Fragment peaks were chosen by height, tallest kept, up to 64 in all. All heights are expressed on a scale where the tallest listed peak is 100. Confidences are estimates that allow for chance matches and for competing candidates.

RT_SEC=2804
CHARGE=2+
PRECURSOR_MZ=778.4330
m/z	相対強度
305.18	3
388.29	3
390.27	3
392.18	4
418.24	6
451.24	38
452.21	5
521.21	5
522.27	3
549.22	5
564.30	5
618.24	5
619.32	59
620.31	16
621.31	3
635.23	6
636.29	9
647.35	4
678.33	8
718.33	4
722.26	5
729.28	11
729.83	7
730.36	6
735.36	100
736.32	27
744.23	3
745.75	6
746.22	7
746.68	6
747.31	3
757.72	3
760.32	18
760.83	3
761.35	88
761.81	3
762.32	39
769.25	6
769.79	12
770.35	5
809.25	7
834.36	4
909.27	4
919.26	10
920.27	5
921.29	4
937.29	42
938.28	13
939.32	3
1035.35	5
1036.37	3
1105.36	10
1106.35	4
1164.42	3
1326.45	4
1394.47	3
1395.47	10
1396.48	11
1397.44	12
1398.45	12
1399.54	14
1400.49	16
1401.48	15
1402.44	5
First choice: (+304.21)-SENSSQPAK(+304.21) (prob. 99%)
PTMs: a TMTpro tag on the N-terminus and a TMTpro tag on K9
Chemical formula: C53[13C]14H112N14[15N]4O23
Calculated mass: 1554.8499 Da
Precursor mass error: +1.0 ppm
Bond coverage: 8 of 8
Protein's organism: Homo sapiens
Measured neutral mass: 1554.851 Da
Order taken from the database: none
Labelled peaks:
b1	392.18
y1	451.24
y1 isotope	452.21
b2	521.21
y2	522.27
b3-NH3	618.24
y3	619.32
y3 isotope	620.31
b3	635.23
b4	722.26
b5	809.25
y5	834.36
b6-H2O	919.26
b6	937.29
b6 isotope	938.28
b8	1105.36
b8 isotope	1106.35
y8	1164.42

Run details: The sample was prepared from Homo sapiens. Protease for the digest: trypsin. Run on Orbitrap Fusion Lumos, fragmented with CID. Low-resolution MS/MS; allow 0.5 m/z on fragment masses.